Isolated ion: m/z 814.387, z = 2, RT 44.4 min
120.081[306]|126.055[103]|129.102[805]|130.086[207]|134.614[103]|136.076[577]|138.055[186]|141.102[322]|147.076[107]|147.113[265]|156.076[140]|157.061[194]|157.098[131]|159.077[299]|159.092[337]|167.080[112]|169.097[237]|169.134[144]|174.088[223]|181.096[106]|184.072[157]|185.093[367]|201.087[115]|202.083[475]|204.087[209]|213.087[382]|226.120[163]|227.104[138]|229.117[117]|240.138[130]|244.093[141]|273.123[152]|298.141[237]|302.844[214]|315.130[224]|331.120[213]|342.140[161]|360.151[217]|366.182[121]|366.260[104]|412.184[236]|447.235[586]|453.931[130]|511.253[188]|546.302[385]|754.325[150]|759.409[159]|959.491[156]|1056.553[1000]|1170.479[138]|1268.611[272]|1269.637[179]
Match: ASNSPDPAENVVGGWK (very strong)
PTMs: none | Calculated mass: 1626.7638 Da | Bonds covered: 9 of 15
What each peak is:
120.081[306] = ?|126.055[103] = ?|129.102[805] = y1-H2O|130.086[207] = y1-NH3|134.614[103] = ?|136.076[577] = ?|138.055[186] = ?|141.102[322] = ?|147.076[107] = ?|147.113[265] = y1|156.076[140] = ?|157.061[194] = ?|157.098[131] = ?|159.077[299] = b2|159.092[337] = imm W|167.080[112] = ?|169.097[237] = ?|169.134[144] = ?|174.088[223] = ?|181.096[106] = ?|184.072[157] = ?|185.093[367] = ?|201.087[115] = ?|202.083[475] = ?|204.087[209] = ?|213.087[382] = ?|226.120[163] = ?|227.104[138] = ?|229.117[117] = ?|240.138[130] = ?|244.093[141] = ?|273.123[152] = b3|298.141[237] = PAE internal|302.844[214] = ?|315.130[224] = AEN internal|331.120[213] = ?|342.140[161] = b4-H2O|360.151[217] = b4|366.182[121] = ?|366.260[104] = ?|412.184[236] = PAEN internal|447.235[586] = y4|453.931[130] = ?|511.253[188] = PAENV internal|546.302[385] = y5|754.325[150] = ?|759.409[159] = y7|959.491[156] = y9|1056.553[1000] = y10|1170.479[138] = ?|1268.611[272] = y12|1269.637[179] = ?

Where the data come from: The sample: material: conidial surface peptides (trypsin shaving); medium: potato dextrose agar. The digestion used trypsin. Tandem mass spectra were obtained on Q Exactive HF.